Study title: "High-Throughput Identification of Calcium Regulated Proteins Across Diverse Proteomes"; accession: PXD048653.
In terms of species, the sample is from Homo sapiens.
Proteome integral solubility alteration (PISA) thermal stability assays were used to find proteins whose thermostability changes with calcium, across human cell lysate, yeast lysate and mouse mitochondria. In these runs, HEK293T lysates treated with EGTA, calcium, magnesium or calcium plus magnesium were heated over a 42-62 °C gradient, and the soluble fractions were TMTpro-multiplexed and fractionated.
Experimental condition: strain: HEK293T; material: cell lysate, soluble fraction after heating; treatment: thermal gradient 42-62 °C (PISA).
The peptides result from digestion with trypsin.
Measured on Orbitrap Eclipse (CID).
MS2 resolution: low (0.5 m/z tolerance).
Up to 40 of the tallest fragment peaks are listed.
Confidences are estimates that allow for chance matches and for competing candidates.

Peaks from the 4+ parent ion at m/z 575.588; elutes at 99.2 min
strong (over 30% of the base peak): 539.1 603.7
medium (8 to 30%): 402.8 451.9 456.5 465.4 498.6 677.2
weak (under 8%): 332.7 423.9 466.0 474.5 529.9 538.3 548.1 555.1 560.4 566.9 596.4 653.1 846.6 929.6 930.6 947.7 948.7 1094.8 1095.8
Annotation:
ion	m/z
y(6)(2+)	498.6
y(7)(2+) +L	555.1
y(8)(2+) +P	603.7
y(8)(3+)	402.8
y(9)(2+) +F	677.2
y(9)(3+)	451.9
b(5)	846.6
b(6) +T	947.7
b(6)(2+)	474.5
b(7) +F	1094.8
b(7)(2+)	548.1
b(9)(2+) +PL	653.1
b(6)-H2O	929.6
b(7)-H2O(2+)	539.1
b(6)-H2O iso1	930.6
b(6) iso1	948.7
b(7) iso1	1095.8
Match: [TMTpro]-LPDDTTFPLPPPRPK[TMTpro]
How sure: fairly high
Calculated mass: 2298.3233 Da | Share of listed intensity explained: 84% | Bonds covered: 5 of 14 | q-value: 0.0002 | Protein: ADP-ribosylation factor-binding protein GGA1 (GGA1, Q9UJY5) | Residues: 151-165 | Species: Homo sapiens | Neutral mass: 2298.323 Da | Residues the ladder does not order: L1-T5, P10-K15